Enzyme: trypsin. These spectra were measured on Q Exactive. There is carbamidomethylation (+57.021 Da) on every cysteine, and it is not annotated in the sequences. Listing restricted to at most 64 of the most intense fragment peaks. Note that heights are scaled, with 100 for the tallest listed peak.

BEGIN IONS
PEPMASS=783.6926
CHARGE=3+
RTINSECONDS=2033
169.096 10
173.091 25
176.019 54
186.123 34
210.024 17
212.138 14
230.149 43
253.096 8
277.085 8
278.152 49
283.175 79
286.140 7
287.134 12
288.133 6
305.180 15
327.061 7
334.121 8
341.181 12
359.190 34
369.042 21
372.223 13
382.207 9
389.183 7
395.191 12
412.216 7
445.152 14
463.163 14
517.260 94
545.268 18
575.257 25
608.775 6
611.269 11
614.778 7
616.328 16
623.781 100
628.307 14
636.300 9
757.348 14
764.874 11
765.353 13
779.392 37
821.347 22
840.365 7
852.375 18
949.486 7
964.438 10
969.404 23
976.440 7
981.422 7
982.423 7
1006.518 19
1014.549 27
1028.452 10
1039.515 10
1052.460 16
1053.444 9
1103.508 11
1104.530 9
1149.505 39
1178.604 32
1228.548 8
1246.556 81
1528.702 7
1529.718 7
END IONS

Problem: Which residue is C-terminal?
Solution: K, lysine.

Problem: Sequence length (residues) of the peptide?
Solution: Residue count: 21.

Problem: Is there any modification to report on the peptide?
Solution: Yes (oxidation on M5).

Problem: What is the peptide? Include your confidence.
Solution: TKEWM(ox)EPGKPPAESEGTAEMK
How sure: 0.99

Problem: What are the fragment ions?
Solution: 169.096 int(PA), 173.091 int(TA), 186.123 int(GK), 212.138 b2-H2O, 230.149 b2, 277.085 int(M(ox)E), 278.152 y2, 283.175 int(PGK), 334.121 int(WM(ox)), 341.181 b3-H2O, 359.190 b3, 389.183 y3-H2O, 395.191 int(PPAE), 412.216 int(EPGK), 445.152 int(EWM(ox)-H2O), 463.163 int(EWM(ox)), 545.268 b4, 575.257 y11²⁺, 611.269 int(PPAESE), 614.778 y12-H2O²⁺, 623.781 y12²⁺, 628.307 b5-CH4SO, 636.300 y6, 757.348 b6-CH4SO, 764.874 y15²⁺, 765.353 y7, 821.347 b6, 852.375 y8, 981.422 y9, 982.423 y9 isotope, 1039.515 b9-CH4SO, 1052.460 y10, 1103.508 b9, 1149.505 y11, 1228.548 y12-H2O, 1246.556 y12

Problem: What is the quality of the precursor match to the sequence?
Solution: Error in ppm: -4.5 (calculated m/z 783.6961).

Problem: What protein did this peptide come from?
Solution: DUF1579 domain-containing protein (NITMOv2_0449, A0A0K2G7H0), residues 64 to 84.